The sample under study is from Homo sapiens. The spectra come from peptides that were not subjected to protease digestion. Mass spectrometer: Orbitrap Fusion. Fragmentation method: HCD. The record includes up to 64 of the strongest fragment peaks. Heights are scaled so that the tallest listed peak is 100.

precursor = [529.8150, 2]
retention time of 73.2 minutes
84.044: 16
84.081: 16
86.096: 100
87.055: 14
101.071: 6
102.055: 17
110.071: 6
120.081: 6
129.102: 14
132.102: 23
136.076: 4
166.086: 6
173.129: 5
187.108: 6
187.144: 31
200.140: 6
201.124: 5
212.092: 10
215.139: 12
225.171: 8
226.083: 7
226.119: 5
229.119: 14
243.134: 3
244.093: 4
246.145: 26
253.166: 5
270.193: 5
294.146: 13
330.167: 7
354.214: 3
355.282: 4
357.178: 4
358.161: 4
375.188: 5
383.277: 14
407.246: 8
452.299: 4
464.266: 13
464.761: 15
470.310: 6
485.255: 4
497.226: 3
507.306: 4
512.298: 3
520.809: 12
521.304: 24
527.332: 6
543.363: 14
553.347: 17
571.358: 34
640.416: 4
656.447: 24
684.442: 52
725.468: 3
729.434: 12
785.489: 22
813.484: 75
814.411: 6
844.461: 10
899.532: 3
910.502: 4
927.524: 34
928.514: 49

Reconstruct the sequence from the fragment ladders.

The neutral mass calculated from the precursor m/z 529.8150 and charge 2+ is 1057.615 Da.

From the C-terminus, the y series, with water plus one proton (19.018) as its origin:
y1 132.102: +113.084 = L/I
y2 246.145: +114.043 = N
y3 375.188: +129.043 = E
Delta (MH+ - last y): 683.43 = an open gap

Here is the b series, read from the N-terminus and starting from a proton (1.007):
b2 270.193: +269.186 = a mass that would fit L/I + R
b3 383.277: +113.084 = L/I
b4 470.310: +87.033 = S
b5 571.358: +101.048 = T
b6 684.442: +113.084 = L/I
b7 813.484: +129.042 = E
b8 927.524: +114.040 = N
What remains between the final b ion and the whole peptide (MH+, less water)? 113.09 = L/I

Result: [269.186]LSTLENL, incomplete where a mass is shown. I and L are not distinguished.

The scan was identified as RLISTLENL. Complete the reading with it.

RL accounts for the 269.186 gap (calc. 269.185).
The whole peptide comes to 1057.613 Da, against 1057.615 measured.

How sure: 99%
Identified fragments:
m/z 132.102: y1+
m/z 246.145: y2+
m/z 375.188: y3+
m/z 270.193: b2+
m/z 383.277: b3+
m/z 470.310: b4+
m/z 571.358: b5+
m/z 684.442: b6+
m/z 813.484: b7+
m/z 407.246: b7++
m/z 927.524: b8+
m/z 464.266: b8++
m/z 229.119: y2-NH3+
m/z 357.178: y3-H2O+
m/z 358.161: y3-NH3+
m/z 253.166: b2-NH3+
m/z 452.299: b4-H2O+
m/z 553.347: b5-H2O+
m/z 910.502: b8-NH3+
m/z 355.282: a3+
m/z 543.363: a5+
m/z 656.447: a6+
m/z 785.489: a7+
m/z 899.532: a8+
m/z 520.809: parent-H2O++
m/z 521.304: parent-NH3++
m/z 173.129: int. IS-CO
m/z 187.144: int. TL-CO
m/z 201.124: int. IS
m/z 215.139: int. TL
m/z 226.083: int. EN-H2O
m/z 243.134: int. LE
m/z 244.093: int. EN
m/z 84.044: Imm-E-H2O
m/z 86.096: Imm-L/I
m/z 87.055: Imm-N
m/z 102.055: Imm-E